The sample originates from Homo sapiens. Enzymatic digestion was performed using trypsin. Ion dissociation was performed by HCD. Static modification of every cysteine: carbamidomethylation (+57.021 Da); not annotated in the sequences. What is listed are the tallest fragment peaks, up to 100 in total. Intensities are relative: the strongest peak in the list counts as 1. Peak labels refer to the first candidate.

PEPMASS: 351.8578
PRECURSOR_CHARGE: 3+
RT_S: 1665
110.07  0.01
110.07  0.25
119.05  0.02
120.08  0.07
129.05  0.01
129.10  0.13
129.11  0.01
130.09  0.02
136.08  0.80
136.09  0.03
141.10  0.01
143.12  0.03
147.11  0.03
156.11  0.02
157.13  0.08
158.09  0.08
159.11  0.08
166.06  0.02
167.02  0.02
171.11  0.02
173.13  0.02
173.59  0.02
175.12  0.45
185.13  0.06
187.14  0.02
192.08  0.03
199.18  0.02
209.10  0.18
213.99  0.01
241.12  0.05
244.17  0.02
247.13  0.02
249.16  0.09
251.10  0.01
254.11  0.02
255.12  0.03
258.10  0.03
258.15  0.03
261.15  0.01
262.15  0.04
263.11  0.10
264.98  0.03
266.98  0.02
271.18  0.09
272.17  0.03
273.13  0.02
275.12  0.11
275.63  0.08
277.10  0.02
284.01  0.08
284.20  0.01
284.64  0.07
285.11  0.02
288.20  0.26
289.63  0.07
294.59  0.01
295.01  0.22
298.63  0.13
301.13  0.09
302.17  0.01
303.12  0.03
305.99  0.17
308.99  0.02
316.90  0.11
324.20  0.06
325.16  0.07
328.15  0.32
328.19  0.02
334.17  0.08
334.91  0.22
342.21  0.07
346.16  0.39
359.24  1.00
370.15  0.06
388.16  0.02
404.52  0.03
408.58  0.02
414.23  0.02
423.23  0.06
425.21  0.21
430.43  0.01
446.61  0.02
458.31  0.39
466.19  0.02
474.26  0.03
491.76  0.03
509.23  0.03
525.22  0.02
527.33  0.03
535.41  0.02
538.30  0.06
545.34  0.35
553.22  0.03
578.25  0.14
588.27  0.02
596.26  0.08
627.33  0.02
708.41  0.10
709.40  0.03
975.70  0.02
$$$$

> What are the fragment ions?
175.12 (y1 +R), 288.20 (y2 +L), 359.24 (y3 +A), 458.31 (y4 +V), 545.34 (y5 +S), 708.41 (y6 +Y), 423.23 (y7++ +H), 491.76 (y8++ +H), 209.10 (b2 +AH), 346.16 (b3 +H), 173.59 (b3++), 509.23 (b4 +Y), 255.12 (b4++), 596.26 (b5 +S), 298.63 (b5++), 158.09 (y1-NH3), 271.18 (y2-NH3), 342.21 (y3-NH3), 527.33 (y5-H2O), 414.23 (y7-H2O++), 328.15 (b3-H2O), 578.25 (b5-H2O), 289.63 (b5-H2O++), 143.12 (internal-VA-CO), 157.13 (internal-AL-CO), 171.11 (internal-VA), 185.13 (internal-AL), 247.13 (internal-HH-CO), 251.10 (internal-YS), 258.15 (internal-SVA), 273.13 (internal-HY-CO), 275.12 (internal-HH), 284.20 (internal-VAL), 301.13 (internal-HY), 370.15 (internal-HYS-H2O), 388.16 (internal-HYS), 525.22 (internal-HHYS), 110.07 (imm. H), 136.08 (imm. Y)

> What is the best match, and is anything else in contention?
AHHYSVALR - 0.99

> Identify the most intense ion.
m/z 359.24, ion y3, the last 3 residues (ALR), charge 1+.

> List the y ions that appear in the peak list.
y1, y2, y3, y4, y5, y6, y7 and y8.

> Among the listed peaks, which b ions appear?
b2, b3, b4 and b5.

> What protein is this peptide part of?
Fas-activated serine/threonine kinase (FASTK, Q14296), residues 111 to 119.